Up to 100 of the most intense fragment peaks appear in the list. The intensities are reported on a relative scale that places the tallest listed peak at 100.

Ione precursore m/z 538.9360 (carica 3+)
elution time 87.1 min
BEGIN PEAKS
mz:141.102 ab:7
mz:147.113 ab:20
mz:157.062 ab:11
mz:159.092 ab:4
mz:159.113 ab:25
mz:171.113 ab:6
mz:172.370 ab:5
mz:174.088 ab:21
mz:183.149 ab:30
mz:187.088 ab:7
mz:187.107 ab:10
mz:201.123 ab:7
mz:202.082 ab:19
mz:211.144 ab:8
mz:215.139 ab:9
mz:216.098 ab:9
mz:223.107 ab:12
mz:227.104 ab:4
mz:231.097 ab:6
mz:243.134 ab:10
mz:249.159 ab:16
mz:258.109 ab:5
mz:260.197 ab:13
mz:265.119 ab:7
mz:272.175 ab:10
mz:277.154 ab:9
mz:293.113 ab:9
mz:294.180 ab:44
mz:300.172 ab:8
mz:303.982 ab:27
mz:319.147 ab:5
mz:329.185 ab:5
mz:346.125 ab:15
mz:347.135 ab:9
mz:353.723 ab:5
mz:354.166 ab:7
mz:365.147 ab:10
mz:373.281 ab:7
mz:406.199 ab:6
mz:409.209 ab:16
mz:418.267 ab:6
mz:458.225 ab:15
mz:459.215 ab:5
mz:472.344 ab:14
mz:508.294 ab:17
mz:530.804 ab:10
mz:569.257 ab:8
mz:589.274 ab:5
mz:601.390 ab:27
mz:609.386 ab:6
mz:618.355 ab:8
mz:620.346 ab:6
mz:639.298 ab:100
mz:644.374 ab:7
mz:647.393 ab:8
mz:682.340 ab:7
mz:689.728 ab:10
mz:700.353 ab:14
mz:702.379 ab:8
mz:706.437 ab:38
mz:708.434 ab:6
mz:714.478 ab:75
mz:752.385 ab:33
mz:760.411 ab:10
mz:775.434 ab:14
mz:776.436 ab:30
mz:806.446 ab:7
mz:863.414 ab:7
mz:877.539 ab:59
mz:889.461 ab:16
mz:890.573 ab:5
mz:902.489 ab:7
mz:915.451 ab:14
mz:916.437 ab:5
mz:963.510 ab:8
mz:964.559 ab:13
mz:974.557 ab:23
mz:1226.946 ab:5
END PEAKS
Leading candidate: LSQELEYITEDFK (very strong)
Elemental formula: C73H111N15O26 | Theoretical neutral mass: 1613.7825 Da | Precursor error: +2.3 ppm | Bonds covered: 9 of 12 | Protein: Nucleoprotein TPR (TPR, A0AAA9T4R9) | Location: 210-222 | Precursor neutral mass: 1613.786 Da | Residues whose order the peaks leave open: L1-S2, L5-E6, T9-E10
Fragment matches:
m/z 147.113: y1
m/z 294.180: y2
m/z 409.209: y3
m/z 639.298: y5
m/z 752.385: y6
m/z 915.451: y7
m/z 201.123: b2
m/z 329.185: b3
m/z 458.225: b4
m/z 700.353: b6
m/z 863.414: b7
m/z 277.154: y2-NH3
m/z 682.340: b6-H2O
m/z 346.125: int TED
m/z 406.199: int LEY
Likely co-fragmented peptide: NSYLEVLLK (2+, m/z 539.81): b2 202.082, y2 260.197, b3 365.147, y3 373.281, y5 601.390, y6 714.478, y7 877.539

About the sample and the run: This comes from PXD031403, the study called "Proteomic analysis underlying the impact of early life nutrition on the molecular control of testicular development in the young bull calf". Derived from Bos taurus. Recorded for this sample: material: testes parenchyma. The sample was digested using trypsin. Spectra were recorded on Q Exactive using HCD fragmentation.